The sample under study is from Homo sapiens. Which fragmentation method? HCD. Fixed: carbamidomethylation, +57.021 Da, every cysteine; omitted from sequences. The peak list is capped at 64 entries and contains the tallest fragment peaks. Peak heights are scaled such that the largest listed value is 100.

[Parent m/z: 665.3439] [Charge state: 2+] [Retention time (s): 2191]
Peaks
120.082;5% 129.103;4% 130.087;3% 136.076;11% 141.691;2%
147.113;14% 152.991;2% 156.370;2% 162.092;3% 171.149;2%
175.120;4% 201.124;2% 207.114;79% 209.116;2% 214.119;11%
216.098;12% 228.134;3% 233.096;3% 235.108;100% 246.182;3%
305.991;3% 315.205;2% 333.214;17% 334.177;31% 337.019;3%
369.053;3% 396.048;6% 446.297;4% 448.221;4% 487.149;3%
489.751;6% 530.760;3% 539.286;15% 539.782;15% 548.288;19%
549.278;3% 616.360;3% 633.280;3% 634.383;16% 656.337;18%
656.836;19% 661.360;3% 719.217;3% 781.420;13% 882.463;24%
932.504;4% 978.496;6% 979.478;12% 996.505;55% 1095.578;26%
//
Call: SFVNTM[Oxidation]TSLSVK
Estimated confidence: 99%
Could also be: n/a
PTMs: oxidation on M6; Formula: C57H96N14O20S; Calculated mass: 1328.6646 Da; Bond coverage: 9 of 11; Protein: Nck-associated protein 1 (NCKAP1, Q9Y2A7); Protein's organism: Homo sapiens; Order not shown by the fragments: S1-F2, T7-S8
Peak annotations:
120.082: immonium F
129.103: y(1)-H2O
130.087: y(1)-NH3
147.113: y(1)
201.124: int(SL)
207.114: a(2)
214.119: int(VN)
216.098: int(NT)
235.108: b(2)
246.182: y(2)
315.205: y(3)-H2O
333.214: y(3)
334.177: b(3)
446.297: y(4)
448.221: b(4)
489.751: y(9)-H2O 2+
539.286: y(10)-H2O 2+
539.782: y(10)-NH3 2+
548.288: y(10) 2+
616.360: y(6)-H2O
634.383: y(6)
656.337: precursor-H2O 2+
656.836: precursor-NH3 2+
781.420: y(7)
882.463: y(8)
932.504: y(9)-CH4SO
978.496: y(9)-H2O
979.478: y(9)-NH3
996.505: y(9)
1095.578: y(10)